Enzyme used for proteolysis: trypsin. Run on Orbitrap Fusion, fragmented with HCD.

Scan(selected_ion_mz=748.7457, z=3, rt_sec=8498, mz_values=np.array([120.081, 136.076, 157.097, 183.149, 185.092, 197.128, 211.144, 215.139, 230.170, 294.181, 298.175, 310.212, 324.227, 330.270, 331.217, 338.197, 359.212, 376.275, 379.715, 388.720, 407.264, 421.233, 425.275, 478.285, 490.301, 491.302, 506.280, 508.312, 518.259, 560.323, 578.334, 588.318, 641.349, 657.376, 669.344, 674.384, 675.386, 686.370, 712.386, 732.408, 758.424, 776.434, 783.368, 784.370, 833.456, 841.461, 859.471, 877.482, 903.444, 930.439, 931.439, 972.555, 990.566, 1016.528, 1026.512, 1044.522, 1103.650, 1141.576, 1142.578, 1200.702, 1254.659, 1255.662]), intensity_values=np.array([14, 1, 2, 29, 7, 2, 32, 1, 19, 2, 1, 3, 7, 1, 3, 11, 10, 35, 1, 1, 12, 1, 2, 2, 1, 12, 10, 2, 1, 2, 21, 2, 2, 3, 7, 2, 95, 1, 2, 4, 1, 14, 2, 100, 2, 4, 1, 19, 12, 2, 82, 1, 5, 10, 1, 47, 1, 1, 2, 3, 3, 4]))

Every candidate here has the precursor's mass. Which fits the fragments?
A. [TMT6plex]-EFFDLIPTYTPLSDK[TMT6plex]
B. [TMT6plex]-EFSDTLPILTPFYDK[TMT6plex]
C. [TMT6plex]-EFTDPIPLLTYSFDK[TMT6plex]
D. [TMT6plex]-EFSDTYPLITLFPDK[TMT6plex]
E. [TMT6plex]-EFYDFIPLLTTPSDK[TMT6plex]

E.

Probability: 99%
What each peak is: 376.275: y1; 491.302: y2; 578.334: y3; 675.386: y4; 338.197: y4++; 776.434: y5; 388.720: y5++; 877.482: y6; 990.566: y7; 1103.650: y8; 1200.702: y9; 359.212: b1; 506.280: b2; 669.344: b3; 784.370: b4; 931.439: b5; 1044.522: b6; 1141.576: b7; 1254.659: b8; 560.323: y3-H2O; 657.376: y4-H2O; 758.424: y5-H2O; 379.715: y5-H2O++; 859.471: y6-H2O; 972.555: y7-H2O; 1026.512: b6-H2O; 331.217: a1; 478.285: a2; 641.349: a3; 903.444: a5; 1016.528: a6; 157.097: internal-PS-CO; 183.149: internal-IP-CO; 185.092: internal-PS; 197.128: internal-LT-H2O; 211.144: internal-IP; 215.139: internal-LT; 324.227: internal-IPL; 425.275: internal-PLLT; 120.081: immonium F; 136.076: immonium Y; 230.170: whole tag; 1142.578: b7 isotope; 1255.662: b8 isotope